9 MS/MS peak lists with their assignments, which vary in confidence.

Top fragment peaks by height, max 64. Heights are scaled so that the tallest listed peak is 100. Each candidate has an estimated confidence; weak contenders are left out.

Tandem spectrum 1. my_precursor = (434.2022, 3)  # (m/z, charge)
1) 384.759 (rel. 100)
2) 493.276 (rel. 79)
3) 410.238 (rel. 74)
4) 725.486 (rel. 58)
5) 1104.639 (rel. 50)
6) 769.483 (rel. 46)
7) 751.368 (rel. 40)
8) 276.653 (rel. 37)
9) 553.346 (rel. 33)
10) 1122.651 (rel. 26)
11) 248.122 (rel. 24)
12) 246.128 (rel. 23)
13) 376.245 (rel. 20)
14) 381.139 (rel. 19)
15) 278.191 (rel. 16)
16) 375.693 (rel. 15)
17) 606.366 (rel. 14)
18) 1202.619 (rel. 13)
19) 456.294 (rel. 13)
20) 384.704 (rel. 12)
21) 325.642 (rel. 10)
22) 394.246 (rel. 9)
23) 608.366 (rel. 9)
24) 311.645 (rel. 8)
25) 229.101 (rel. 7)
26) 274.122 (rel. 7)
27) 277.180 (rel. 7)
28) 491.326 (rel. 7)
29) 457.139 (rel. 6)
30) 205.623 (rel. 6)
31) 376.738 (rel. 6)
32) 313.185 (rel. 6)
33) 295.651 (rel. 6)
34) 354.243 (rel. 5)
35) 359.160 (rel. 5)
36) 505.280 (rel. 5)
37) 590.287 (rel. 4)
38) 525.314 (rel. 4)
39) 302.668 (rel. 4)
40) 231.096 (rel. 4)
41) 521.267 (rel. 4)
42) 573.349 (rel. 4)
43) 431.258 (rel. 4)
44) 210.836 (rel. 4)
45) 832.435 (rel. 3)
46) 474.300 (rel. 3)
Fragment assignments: {"277.180": "y_5^2", "325.642": "b_5-H3PO4^2", "456.294": "y_4", "553.346": "y_5"}
What it could be:
1. S(ph)RSRT(ph)PPAIR: 30%
2. SRS(ph)RT(ph)PPAIR: 20%
3. S(ph)RS(ph)RTPPAIR: 10%

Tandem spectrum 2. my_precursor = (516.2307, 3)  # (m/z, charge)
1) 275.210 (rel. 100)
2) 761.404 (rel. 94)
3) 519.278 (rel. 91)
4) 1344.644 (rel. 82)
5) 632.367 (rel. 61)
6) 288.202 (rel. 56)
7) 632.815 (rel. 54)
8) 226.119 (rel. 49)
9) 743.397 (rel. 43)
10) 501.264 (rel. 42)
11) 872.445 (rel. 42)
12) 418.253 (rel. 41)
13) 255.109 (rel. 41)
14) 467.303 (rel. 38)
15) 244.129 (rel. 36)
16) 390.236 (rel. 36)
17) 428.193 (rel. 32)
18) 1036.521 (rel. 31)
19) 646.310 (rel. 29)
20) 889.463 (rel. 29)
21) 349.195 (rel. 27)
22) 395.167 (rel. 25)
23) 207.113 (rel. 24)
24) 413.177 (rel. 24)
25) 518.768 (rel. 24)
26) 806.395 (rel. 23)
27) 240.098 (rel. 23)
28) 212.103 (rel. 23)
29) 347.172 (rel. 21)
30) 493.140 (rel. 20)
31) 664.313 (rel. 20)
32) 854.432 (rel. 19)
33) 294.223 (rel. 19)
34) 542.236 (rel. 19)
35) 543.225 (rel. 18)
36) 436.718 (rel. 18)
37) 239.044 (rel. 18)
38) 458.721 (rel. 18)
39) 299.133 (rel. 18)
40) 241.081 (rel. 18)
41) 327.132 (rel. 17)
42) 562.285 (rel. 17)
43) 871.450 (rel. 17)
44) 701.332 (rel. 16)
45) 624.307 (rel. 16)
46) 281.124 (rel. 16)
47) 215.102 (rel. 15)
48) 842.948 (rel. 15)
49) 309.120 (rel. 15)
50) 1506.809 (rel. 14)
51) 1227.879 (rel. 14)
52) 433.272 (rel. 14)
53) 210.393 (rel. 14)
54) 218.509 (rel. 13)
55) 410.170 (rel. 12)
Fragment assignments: {"239.044": "internal AS(ph)", "244.129": "internal DK", "255.109": "b_3-H3PO4", "275.210": "y_2", "390.236": "y_3", "413.177": "b_5-H3PO4", "436.718": "y_7-NH3^2", "493.140": "b_5-H2O", "501.264": "y_4-H2O", "518.768": "y_8^2", "519.278": "y_4", "562.285": "y_9^2", "632.367": "y_5", "743.397": "y_6-H2O", "761.404": "y_6", "871.450": "y_7-H2O", "872.445": "y_7-NH3", "889.463": "y_7", "1036.521": "y_8"}
What it could be:
1. NAS(ph)ASFQELEDKK: 98%
Theoretical neutral mass: 1545.6712 Da
From protein: DnaJ homolog subfamily C member 2 (DNAJC2, Q99543)
Position in protein: 45-57

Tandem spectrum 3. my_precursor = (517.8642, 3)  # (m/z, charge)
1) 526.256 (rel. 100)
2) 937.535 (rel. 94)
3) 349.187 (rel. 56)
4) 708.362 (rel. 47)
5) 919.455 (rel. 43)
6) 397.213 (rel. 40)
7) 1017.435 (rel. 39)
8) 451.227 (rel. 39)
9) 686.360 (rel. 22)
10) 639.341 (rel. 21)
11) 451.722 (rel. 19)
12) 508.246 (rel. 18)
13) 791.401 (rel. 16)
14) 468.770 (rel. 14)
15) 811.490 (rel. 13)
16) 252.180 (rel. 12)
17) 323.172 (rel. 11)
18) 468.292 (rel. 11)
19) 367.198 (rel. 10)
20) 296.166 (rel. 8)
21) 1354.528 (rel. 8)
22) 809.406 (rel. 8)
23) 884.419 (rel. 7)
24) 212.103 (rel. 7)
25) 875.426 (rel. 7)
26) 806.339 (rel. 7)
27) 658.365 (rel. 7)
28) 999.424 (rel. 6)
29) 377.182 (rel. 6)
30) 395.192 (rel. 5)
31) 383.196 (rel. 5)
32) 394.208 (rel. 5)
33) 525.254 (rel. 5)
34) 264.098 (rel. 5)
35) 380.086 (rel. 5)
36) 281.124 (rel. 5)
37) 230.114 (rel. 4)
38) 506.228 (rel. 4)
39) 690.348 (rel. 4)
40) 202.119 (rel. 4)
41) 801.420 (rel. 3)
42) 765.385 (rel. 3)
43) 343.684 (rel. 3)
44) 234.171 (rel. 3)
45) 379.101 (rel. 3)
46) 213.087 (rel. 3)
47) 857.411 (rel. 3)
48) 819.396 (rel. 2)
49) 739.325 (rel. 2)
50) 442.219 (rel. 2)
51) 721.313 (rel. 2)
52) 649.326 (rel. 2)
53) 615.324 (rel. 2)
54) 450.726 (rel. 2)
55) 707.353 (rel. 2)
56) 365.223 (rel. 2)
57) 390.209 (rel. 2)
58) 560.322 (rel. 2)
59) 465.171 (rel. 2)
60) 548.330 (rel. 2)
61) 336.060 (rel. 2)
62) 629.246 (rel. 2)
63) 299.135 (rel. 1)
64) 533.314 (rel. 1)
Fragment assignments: {"349.187": "y_3", "377.182": "y_6^2"}
What it could be:
1. LSYS(ph)TS(ph)QEFSSR: 15%
2. LS(ph)YSTS(ph)QEFSSR: 10%
3. LS(ph)YST(ph)SQEFSSR: 10%
4. LSYS(ph)T(ph)SQEFSSR: 10%

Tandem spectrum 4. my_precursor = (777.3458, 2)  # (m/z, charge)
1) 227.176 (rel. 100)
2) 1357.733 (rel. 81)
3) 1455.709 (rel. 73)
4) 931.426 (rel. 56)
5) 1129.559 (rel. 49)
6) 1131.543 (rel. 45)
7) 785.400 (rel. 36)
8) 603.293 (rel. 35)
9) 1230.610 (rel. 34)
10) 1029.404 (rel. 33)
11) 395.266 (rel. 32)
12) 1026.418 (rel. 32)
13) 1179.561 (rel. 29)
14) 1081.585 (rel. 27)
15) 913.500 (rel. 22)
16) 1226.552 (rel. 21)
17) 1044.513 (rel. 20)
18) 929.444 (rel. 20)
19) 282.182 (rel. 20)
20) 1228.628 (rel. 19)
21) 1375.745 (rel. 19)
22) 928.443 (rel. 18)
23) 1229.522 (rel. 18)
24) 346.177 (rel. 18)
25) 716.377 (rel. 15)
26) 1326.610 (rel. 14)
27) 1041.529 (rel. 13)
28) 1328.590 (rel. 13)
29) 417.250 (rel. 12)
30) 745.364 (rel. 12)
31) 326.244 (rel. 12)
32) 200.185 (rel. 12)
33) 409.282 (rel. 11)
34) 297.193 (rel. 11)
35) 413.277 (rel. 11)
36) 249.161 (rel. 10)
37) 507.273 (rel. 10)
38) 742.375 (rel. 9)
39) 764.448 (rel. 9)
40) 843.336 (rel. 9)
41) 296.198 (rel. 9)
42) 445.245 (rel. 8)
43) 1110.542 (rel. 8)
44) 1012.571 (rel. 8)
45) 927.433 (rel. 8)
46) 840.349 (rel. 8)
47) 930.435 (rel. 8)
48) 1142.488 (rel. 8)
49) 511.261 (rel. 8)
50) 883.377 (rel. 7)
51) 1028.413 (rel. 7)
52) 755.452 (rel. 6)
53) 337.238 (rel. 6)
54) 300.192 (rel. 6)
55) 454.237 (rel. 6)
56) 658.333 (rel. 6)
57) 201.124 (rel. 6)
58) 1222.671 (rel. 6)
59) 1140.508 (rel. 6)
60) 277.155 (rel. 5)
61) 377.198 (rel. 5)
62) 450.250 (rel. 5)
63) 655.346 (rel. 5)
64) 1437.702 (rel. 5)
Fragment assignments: {"249.161": "a_2", "277.155": "b_2", "346.177": "b_3-H3PO4", "377.198": "y_3", "445.245": "b_4-H3PO4", "603.293": "y_5", "716.377": "y_6", "785.400": "y_7-H3PO4", "883.377": "y_7", "913.500": "y_8-H3PO4", "1012.571": "y_9-H3PO4", "1110.542": "y_9", "1179.561": "y_10-H3PO4"}
What it could be:
1. YLS(ph)VKS(ph)LPEAMR: 99%
Theoretical neutral mass: 1552.6762 Da
From protein: Microtubule organization protein AKNA (AKNA, Q7Z591)
Position in protein: 765-776

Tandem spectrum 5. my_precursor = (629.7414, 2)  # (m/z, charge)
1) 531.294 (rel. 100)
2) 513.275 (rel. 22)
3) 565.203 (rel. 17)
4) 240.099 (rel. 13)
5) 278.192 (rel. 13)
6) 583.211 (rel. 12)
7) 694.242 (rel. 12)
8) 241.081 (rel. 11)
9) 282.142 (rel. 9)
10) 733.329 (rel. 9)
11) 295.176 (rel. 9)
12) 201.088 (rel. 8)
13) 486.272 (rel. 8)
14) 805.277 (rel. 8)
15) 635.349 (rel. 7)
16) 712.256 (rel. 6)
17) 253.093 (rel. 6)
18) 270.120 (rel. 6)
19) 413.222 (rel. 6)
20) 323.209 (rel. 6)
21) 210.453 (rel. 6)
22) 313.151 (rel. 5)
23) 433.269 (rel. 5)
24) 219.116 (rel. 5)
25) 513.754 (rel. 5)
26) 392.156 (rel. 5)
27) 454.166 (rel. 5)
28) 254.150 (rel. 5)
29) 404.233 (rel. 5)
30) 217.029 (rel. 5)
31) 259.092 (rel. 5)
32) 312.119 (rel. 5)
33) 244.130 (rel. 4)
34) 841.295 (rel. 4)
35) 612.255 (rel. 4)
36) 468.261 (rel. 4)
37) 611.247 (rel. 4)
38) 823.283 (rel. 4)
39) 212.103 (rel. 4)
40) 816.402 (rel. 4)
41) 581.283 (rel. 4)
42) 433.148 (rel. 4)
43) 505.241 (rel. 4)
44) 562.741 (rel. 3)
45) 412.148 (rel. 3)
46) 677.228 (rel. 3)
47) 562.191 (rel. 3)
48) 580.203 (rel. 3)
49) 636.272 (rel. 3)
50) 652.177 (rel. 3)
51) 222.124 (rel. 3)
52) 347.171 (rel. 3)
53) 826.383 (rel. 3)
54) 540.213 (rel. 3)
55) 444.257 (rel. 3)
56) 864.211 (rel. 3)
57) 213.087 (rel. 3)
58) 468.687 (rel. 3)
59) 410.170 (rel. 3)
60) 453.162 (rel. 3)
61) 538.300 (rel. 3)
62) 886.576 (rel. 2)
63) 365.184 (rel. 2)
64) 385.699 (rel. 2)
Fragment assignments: {"240.099": "b_2-H2O", "241.081": "b_2-NH3", "244.130": "y_2", "313.151": "y_3-H3PO4", "538.300": "y_5-H3PO4", "635.349": "y_6-H3PO4", "636.272": "y_5", "733.329": "y_6"}
What it could be:
1. EQST(ph)PPKS(ph)PQ: 65%
2. EQS(ph)TPPKS(ph)PQ: 25%
From protein: La-related protein 4B (LARP4B, Q92615)
Position in protein: 729-738

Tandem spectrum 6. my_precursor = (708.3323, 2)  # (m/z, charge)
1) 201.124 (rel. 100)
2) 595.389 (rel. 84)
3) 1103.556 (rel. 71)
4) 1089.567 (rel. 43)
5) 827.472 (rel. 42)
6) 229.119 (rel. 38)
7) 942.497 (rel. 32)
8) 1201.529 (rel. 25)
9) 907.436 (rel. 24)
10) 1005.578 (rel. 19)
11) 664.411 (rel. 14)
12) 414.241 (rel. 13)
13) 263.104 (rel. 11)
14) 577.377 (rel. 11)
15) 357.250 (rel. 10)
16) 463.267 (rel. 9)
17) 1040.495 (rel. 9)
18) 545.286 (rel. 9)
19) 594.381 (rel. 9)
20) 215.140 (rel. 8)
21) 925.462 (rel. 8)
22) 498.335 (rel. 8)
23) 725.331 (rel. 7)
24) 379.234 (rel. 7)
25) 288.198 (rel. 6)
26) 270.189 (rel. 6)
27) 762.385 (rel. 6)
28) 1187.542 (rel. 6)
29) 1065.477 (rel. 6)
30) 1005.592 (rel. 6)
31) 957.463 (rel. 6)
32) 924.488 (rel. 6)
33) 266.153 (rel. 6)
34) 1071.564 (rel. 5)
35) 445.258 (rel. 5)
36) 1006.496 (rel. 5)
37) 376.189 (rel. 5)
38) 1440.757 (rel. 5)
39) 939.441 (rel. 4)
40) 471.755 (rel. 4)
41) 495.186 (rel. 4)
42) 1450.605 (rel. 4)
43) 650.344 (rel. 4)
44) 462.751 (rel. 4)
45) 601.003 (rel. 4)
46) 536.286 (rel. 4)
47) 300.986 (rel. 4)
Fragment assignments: {"215.140": "b_2", "357.250": "y_3", "725.331": "y_6", "907.436": "y_8-H3PO4", "1006.496": "y_9-H3PO4", "1103.556": "y_10-H3PO4", "1201.529": "y_10"}
What it could be:
1. LTPVS(ph)LSNS(ph)PIK: 70%
2. LTPVS(ph)LS(ph)NSPIK: 10%
From protein: Transcriptional regulator ATRX (ATRX, P46100)
Position in protein: 590-601

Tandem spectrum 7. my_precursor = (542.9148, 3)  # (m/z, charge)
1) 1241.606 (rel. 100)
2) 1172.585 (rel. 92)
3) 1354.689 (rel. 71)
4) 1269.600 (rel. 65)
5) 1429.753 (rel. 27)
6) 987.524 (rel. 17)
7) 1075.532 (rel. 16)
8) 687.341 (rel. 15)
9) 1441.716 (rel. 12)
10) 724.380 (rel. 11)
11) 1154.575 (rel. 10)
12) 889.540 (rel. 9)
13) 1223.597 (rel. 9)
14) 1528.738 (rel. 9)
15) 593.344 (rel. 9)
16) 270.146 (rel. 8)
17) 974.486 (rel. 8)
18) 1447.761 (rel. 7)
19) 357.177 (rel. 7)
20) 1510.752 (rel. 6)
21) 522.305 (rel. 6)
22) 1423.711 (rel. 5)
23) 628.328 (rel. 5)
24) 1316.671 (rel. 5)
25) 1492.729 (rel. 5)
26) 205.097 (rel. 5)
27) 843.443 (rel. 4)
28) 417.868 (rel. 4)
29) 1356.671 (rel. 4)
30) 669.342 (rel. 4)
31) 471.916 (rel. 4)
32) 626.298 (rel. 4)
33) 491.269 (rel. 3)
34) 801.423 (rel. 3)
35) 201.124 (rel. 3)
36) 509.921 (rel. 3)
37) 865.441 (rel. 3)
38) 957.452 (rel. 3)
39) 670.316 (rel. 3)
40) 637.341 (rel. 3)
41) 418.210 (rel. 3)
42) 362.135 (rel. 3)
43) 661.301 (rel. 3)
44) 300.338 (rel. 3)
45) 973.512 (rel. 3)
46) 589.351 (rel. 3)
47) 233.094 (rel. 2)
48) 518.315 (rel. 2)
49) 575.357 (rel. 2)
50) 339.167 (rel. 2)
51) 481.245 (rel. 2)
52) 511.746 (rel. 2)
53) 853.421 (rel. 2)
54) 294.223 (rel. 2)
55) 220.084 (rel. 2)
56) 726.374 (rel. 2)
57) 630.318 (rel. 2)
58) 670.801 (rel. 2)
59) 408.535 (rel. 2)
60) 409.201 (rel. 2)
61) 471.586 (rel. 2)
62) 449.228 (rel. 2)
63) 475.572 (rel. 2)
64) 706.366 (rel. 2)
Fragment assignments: {"201.124": "internal LS", "233.094": "internal TM", "270.146": "b_3-H3PO4", "357.177": "b_4-H3PO4", "630.318": "y_12^2", "670.316": "y_7-NH3", "687.341": "y_7", "843.443": "y_8", "957.452": "y_9-NH3", "974.486": "y_9", "1075.532": "y_10", "1172.585": "y_11", "1241.606": "y_12-H2O", "1354.689": "y_13-H2O", "1441.716": "y_14-H3PO4"}
What it could be:
1. SS(ph)LSPTMRPGTGAER: 50%
2. S(ph)SLSPTMRPGTGAER: 40%
3. SSLS(ph)PTMRPGTGAER: 10%

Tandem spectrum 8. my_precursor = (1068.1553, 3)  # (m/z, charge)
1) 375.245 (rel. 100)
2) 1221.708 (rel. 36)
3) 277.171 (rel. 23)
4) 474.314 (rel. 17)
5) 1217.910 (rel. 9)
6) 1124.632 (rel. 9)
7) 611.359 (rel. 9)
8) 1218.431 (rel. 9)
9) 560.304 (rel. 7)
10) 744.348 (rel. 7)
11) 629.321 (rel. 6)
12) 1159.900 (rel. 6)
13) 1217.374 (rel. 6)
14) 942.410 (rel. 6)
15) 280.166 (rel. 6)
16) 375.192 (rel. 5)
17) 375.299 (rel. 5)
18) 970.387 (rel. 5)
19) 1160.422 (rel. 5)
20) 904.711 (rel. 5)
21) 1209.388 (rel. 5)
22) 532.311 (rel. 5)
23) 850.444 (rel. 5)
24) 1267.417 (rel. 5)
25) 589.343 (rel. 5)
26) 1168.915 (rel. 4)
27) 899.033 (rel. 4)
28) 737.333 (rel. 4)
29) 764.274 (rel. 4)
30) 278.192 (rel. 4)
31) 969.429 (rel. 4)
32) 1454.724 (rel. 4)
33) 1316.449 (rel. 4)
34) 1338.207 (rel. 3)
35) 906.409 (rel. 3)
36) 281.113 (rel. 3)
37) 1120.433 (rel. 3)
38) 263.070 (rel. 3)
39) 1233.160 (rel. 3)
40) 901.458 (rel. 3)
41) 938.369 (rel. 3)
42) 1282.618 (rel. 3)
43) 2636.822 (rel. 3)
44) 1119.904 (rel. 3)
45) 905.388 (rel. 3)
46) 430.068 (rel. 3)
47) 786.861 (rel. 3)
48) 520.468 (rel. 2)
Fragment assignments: {"263.070": "b_2", "430.068": "b_3", "611.359": "y_11^2", "901.458": "y_16^2", "1221.708": "y_11", "1233.160": "y_23-H3PO4^2", "1338.207": "y_25-H3PO4^2"}
What it could be:
1. DM(ox)S(ph)PLSETEMALGKDVT(ph)PPPETEVVLIK: 50%

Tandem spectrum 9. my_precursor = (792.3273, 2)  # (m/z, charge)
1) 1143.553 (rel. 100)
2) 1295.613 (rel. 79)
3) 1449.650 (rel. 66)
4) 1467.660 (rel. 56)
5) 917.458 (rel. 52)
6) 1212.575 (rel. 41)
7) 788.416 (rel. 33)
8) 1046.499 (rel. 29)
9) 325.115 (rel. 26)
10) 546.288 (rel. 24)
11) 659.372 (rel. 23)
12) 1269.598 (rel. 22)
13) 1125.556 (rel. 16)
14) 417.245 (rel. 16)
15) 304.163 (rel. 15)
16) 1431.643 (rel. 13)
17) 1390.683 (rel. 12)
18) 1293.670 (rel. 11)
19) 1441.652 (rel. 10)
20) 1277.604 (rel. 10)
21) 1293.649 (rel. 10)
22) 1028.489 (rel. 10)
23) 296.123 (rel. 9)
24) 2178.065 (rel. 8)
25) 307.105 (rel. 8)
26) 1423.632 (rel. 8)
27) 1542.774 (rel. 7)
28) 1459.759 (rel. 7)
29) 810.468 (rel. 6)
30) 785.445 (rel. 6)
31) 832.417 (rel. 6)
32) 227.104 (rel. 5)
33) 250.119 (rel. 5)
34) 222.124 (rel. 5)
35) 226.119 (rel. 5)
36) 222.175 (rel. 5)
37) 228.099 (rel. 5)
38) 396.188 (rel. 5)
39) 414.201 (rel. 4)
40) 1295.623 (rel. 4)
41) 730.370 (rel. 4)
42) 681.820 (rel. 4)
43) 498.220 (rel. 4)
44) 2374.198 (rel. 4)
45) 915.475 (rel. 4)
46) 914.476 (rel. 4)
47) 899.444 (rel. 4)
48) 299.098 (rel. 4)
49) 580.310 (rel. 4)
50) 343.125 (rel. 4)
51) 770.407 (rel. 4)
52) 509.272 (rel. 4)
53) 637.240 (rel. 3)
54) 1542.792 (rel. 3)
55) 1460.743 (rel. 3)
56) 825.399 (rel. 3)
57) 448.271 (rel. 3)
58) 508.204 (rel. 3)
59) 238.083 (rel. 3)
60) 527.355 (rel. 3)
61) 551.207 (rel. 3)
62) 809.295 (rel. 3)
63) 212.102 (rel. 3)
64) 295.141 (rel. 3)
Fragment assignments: {"227.104": "internal PE", "304.163": "y_2", "343.125": "b_4-H3PO4", "417.245": "y_3", "546.288": "y_4", "659.372": "y_5", "770.407": "y_6-H2O", "788.416": "y_6", "899.444": "y_7-H2O", "917.458": "y_7", "1028.489": "y_8-H2O", "1046.499": "y_8", "1143.553": "y_9", "1212.575": "y_10-H3PO4"}
What it could be:
1. DGTS(ph)PEEEIEIER: 95%
Theoretical neutral mass: 1582.6400 Da
From protein: ESF1 homolog (ESF1, Q9H501)
Position in protein: 691-703

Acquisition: The sample was taken from Homo sapiens. The protein sample was treated with trypsin for digestion. What were the spectra measured on? Q Exactive HF-X. Fragments with a clear isotope pattern were recalculated as singly charged ions.